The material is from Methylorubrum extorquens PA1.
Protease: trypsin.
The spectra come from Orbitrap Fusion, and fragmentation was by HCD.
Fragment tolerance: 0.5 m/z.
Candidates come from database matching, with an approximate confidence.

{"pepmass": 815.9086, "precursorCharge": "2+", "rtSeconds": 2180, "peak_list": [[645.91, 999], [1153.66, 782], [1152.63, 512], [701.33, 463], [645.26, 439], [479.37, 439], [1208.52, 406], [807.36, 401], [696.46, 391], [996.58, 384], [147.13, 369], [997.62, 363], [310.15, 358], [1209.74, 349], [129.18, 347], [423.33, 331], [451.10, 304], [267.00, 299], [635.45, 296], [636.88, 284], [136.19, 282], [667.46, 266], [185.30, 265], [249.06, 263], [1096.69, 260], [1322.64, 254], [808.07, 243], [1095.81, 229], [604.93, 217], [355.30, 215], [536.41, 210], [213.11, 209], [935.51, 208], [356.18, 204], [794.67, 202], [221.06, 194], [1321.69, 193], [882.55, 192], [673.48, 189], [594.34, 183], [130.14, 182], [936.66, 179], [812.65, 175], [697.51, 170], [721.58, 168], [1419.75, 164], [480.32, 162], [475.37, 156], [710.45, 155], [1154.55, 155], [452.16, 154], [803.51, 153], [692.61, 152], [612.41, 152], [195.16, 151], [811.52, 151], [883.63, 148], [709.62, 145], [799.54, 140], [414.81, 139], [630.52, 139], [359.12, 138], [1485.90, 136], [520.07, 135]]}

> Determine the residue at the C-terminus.
K (lysine).

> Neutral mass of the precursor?
Subtract 1.00728 from the m/z and multiply the result by 2: 1629.803 Da.

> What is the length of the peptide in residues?
15 residues long.

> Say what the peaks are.
147.13 y1 +K, 310.15 y2 +Y, 423.33 y3 +L, 696.46 y6 +TGD, 811.52 y7 +D, 882.55 y8 +A, 996.58 y9 +N, 1152.63 y11 +GV, 645.26 y12++ +H, 213.11 b2 +LV, 479.37 b4 +EH, 536.41 b5 +G, 635.45 b6 +V, 935.51 b9 +NAD, 1208.52 b12 +TGD, 604.93 b12++, 1321.69 b13 +L, 129.18 y1-H2O, 195.16 b2-H2O, 803.51 b8-NH3, 185.30 a2, 807.36 p-H2O++, 136.19 imm. Y, 480.32 b4 13C, 697.51 y6 13C

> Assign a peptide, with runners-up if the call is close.
LVEHGVNADTGDLYK
ID confidence: very strong

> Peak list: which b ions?
b2, b4, b5, b6, b9, b12 and b13.

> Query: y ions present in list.
y1, y2, y3, y6, y7, y8, y9, y11 and y12.